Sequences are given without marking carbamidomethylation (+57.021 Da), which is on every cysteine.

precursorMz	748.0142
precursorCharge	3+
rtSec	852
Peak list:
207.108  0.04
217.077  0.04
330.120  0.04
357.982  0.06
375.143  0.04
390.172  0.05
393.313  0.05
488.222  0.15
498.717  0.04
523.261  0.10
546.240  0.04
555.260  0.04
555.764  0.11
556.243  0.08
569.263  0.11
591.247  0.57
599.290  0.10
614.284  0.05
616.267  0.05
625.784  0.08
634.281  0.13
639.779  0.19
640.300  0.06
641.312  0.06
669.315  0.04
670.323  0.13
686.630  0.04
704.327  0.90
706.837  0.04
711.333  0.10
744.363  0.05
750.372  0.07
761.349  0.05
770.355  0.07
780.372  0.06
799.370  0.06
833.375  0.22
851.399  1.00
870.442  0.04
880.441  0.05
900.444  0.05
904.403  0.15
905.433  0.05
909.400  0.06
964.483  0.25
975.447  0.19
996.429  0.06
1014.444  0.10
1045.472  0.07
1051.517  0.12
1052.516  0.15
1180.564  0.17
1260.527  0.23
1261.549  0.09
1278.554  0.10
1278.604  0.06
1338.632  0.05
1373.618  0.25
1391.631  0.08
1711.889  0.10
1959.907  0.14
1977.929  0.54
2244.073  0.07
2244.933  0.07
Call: not identified

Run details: Sample from Homo sapiens. enzyme=trypsin. The spectra come from timsTOF Pro, and fragmentation was by CID.